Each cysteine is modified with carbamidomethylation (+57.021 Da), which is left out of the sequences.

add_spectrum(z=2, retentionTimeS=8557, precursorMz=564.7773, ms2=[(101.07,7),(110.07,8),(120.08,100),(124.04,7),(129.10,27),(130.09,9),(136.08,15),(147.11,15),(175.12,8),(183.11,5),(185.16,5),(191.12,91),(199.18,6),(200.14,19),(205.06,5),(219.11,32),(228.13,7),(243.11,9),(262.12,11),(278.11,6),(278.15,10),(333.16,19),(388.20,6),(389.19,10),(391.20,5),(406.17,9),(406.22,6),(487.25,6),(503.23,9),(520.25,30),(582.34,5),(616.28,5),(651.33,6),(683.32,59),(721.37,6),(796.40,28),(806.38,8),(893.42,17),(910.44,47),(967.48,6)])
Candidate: AFNLYNQMK
Reliability: very high, 99%
Formula: C51H77N13O14S | Backbone bonds with an ion: 6 of 8 | From protein: Pentatricopeptide repeat-containing protein 1, mitochondrial (PTCD1, O75127) | Location: 192-200 | Organism: Homo sapiens | Residues the ladder does not order: A1-F2, N6-Q7
Peak identities:
ion	m/z
y1	147.11
y2	278.15
y4	520.25
y5	683.32
y6	796.40
y7	910.44
b2	219.11
b3	333.16
y1-H2O	129.10
y1-NH3	130.09
y3-H2O	388.20
y3-NH3	389.19
y4-NH3	503.23
y7-NH3	893.42
a2	191.12
int. NL-CO	200.14
int. NL	228.13
int. NQ	243.11
int. FN	262.12
int. YN	278.11
int. NLY	391.20
Imm-Q	101.07
Imm-F	120.08
Imm-Y	136.08

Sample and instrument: The sample analysed here came from Homo sapiens. Enzymatic digestion was performed using trypsin. Spectra were acquired by HCD fragmentation.